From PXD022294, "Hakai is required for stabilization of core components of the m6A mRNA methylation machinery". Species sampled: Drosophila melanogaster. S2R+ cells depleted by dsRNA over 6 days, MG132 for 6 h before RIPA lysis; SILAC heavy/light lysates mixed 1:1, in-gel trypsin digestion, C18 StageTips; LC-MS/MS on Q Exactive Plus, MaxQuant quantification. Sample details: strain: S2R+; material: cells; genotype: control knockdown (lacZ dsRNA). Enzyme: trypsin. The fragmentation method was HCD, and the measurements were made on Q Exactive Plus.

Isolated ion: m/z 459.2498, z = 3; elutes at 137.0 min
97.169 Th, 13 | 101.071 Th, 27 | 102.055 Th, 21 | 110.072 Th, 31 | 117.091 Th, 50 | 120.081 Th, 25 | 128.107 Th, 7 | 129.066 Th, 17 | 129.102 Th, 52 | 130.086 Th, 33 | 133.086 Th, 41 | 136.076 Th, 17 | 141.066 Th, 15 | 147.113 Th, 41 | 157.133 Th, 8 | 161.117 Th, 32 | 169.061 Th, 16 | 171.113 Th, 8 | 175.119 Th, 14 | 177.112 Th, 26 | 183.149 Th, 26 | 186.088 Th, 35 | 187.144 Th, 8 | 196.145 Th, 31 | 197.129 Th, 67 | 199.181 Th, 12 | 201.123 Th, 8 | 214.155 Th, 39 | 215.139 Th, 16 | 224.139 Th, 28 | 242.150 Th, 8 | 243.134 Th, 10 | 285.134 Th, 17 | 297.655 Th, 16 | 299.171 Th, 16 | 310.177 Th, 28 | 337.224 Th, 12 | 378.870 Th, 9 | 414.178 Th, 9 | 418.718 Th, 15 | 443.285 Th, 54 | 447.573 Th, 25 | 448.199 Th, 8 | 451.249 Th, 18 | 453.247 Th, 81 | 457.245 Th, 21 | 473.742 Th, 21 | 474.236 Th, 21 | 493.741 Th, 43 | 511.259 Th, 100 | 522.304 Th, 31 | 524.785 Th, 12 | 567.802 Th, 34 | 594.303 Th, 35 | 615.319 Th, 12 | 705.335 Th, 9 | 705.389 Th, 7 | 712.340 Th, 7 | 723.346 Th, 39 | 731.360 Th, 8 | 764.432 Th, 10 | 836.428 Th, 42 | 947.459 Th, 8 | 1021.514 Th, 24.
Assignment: QLIGQLEHFYK
Estimated probability: 99%
Calculated mass: 1374.7296 Da
Error: -1.5 ppm
Backbone bonds with an ion: 8 of 10
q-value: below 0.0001
Measured neutral mass: 1374.728 Da
Order taken from the database: Q1-L2, G4-Q5
Fragment assignments:
y1 147.113
y2 310.177
y3 457.245
y4 594.303
y4^2+ 297.655
y5 723.346
y6 836.428
y6^2+ 418.718
y8 1021.514
y8^2+ 511.259
y9^2+ 567.802
y9^3+ 378.870
b2 242.150
b10^2+ 615.319
y1-H2O 129.102
y1-NH3 130.086
y5-H2O 705.335
y7-NH3 947.459
y7-H2O^2+ 473.742
y7-NH3^2+ 474.236
b2-H2O 224.139
b3-H2O 337.224
b5-H2O 522.304
b7-H2O 764.432
b8-H2O^2+ 451.249
b9-H2O^2+ 524.785
a1 101.071
a2 214.155
precursor-H2O^3+ 453.247
internal IG 171.113
internal GQ 186.088
internal LE-CO 215.139
internal LE 243.134
internal HF 285.134
internal IGQ 299.171
internal EHF 414.178
internal HFY 448.199
Imm-E 102.055
Imm-H 110.072
Imm-F 120.081
Imm-Y 136.076